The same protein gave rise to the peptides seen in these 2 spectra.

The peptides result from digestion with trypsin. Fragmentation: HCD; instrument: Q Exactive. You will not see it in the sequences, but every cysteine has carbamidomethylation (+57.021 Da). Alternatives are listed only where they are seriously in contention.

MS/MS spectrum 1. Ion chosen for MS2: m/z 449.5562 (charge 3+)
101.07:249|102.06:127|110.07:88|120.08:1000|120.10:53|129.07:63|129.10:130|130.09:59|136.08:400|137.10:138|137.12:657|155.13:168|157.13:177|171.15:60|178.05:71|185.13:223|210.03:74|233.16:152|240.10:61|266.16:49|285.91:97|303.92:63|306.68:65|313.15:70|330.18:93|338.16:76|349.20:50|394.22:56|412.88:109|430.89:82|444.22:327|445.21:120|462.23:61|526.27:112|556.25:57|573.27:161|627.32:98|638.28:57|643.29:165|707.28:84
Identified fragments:
y1 +K(+8.01) 155.13
y4 +DQQ 526.27
y5 +T 627.32
b2 +YR(+10.01) 330.18
b3 +D 445.21
b4 +Q 573.27
y1-H2O 137.12
y2-NH3 266.16
y3-NH3 394.22
b2-NH3 313.15
Q immonium 101.07
F immonium 120.08
Y immonium 136.08
Candidate: YR(+10.01)DQFTDQQK(+8.01)
Assignment confidence: 99%

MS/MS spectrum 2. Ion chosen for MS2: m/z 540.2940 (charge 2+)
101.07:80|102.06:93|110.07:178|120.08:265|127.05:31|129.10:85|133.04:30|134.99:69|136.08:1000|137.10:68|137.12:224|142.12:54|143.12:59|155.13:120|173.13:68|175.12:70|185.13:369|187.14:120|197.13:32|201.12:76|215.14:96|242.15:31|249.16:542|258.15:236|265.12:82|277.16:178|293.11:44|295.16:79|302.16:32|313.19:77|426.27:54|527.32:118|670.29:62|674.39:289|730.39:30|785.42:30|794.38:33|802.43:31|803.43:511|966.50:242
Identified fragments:
y1 +R(+10.01) 185.13
y3 +LQ 426.27
y4 +T 527.32
y5 +F 674.39
y6 +E 803.43
y7 +Y 966.50
b2 +IY 277.16
y6-H2O 785.42
a2 249.16
internal-TL-CO 187.14
internal-TL-H2O 197.13
internal-TL 215.14
internal-LQ 242.15
Q immonium 101.07
E immonium 102.06
F immonium 120.08
Y immonium 136.08
Candidate: IYEFTLQR(+10.01)
Assignment confidence: 99%

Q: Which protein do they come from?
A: Unconventional myosin-Ib (MYO1B, O43795, Homo sapiens).

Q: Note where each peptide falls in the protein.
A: IYEFTLQR (869-876), YRDQFTDQQK (926-935).

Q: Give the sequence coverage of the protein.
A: Coverage: 18 of 1136 residues, 2%.